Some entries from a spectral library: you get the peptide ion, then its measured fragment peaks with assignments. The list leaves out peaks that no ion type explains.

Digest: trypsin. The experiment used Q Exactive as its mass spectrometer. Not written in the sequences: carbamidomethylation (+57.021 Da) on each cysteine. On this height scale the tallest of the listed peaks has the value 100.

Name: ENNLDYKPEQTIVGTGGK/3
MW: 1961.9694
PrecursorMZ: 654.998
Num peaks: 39
136.076 10 immonium Y
147.113 5 y1+
200.140 11 internal NL-CO
204.135 8 y2+
216.099 6 a2+
226.083 31 b2-H2O+
227.068 5 b2-NH3+
227.104 7 internal PE
228.135 8 internal NL
229.094 5 internal NN
244.094 22 b2+
261.157 14 y3+
292.167 19 internal YK
340.127 56 b3-H2O+
341.114 7 b3-NH3+
343.162 7 internal NLD
355.162 10 internal PEQ
358.137 16 b3+
362.205 10 y4+
407.196 4 internal DYK
419.227 47 y5+
421.742 4 y9-H2O++
453.211 9 b4-H2O+
456.211 5 internal PEQT
518.297 65 y6+
534.792 4 y11-H2O++
543.797 21 y11++
568.238 6 b5-H2O+
607.844 25 y12++
631.381 18 y7+
689.376 19 y13++
732.428 27 y8+
737.882 5 y14-H2O++
738.382 8 y14-NH3++
746.890 34 y14++
803.432 12 y15++
843.464 6 y9-NH3+
989.531 8 y10+
1086.585 100 y11+
Estimated confidence: 99%

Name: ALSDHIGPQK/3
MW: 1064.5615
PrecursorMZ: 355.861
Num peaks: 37
84.045 5 immonium Q-NH3
84.082 13 immonium K-NH3
86.097 100 immonium L/I
101.072 7 immonium Q
110.072 19 immonium H
129.103 25 y1-H2O+
130.087 13 y1-NH3+
147.114 20 y1+
155.083 2 internal GP
157.135 80 a2+
175.073 2 internal SD-CO
185.130 11 b2+
203.067 2 internal SD
223.157 4 internal HI-CO
226.120 4 internal PQ
251.151 3 internal HI
253.095 3 internal DH
257.162 2 y2-H2O+
258.146 5 y2-NH3+
275.172 2 y2+
283.141 2 internal GPQ
322.117 10 internal SDH-H2O
331.687 2 y6-NH3++
340.127 29 internal SDH
340.198 24 y6++
372.226 7 y3+
397.713 7 y7++
412.220 2 y4-NH3+
429.248 30 y4+
432.225 8 y8-H2O++
441.230 33 y8++
453.212 11 internal LSDH
488.766 2 y9-H2O++
497.773 10 y9++
542.333 13 y5+
679.391 5 y6+
794.423 2 y7+
Estimated confidence: 99%

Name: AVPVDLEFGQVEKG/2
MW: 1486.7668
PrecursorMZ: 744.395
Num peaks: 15
120.082 25 immonium F
143.118 45 a2+
171.114 19 b2+
204.136 36 y2+
312.156 57 internal PVD
554.284 29 internal PVDLE
617.327 19 y6+
650.335 11 y12-H2O++
659.339 100 y12++
764.396 32 y7+
893.433 26 y8+
1006.519 12 y9+
1121.553 94 y10+
1220.602 22 y11+
1317.657 34 y12+
Estimated confidence: 90%